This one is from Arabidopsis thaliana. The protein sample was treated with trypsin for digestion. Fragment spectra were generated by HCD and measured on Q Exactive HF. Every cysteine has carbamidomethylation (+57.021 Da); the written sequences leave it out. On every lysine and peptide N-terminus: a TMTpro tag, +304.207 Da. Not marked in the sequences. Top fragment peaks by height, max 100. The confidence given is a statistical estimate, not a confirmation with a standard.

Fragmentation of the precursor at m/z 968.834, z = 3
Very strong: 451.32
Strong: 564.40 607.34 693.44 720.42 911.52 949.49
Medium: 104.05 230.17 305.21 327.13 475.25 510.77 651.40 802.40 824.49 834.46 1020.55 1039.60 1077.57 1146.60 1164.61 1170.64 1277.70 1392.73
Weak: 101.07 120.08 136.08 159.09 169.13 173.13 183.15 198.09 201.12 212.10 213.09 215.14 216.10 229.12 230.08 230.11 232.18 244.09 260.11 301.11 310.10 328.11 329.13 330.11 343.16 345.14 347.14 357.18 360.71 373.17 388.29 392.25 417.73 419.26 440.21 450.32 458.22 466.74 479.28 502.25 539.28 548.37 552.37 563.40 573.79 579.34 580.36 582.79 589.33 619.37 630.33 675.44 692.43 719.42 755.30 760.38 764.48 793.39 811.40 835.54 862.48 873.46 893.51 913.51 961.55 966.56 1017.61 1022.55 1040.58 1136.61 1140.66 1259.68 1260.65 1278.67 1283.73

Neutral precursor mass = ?
2903.480 Da, the result of (m/z minus 1.00728) times 3.

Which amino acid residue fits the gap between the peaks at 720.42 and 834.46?
That is a gap of 114.04, so it matches asparagine (N) (residue mass 114.04).

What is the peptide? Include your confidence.
SSQINDAGSIDQTLMQSMELK, very strong

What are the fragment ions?
101.07 Q immonium, 104.05 M immonium, 173.13 internal-SI-CO, 198.09 internal-SQ-H2O, 201.12 internal-SI, 212.10 internal-QT-H2O, 215.14 internal-TL, 216.10 internal-SQ, 229.12 internal-ID, 230.08 internal-ND, 230.11 internal-QT, 244.09 internal-DQ, 260.11 internal-MQ, 301.11 internal-NDA, 305.21 tag ion, 327.13 internal-DQT-H2O, 329.13 internal-MQS-H2O, 343.16 internal-IND, 345.14 internal-DQT, 347.14 internal-MQS, 357.18 internal-IDQ, 373.17 internal-GSID, 392.25 b1, 451.32 y1, 458.22 internal-IDQT, 479.28 b2, 564.40 y2, 579.34 a3, 589.33 b3-H2O, 607.34 b3, 675.44 y3-H2O, 692.43 a4, 693.44 y3, 720.42 b4, 824.49 y4, 834.46 b5, 893.51 y5-H2O, 911.52 y5, 949.49 b6, 1022.55 y6-NH3

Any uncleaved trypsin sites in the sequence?
There are none.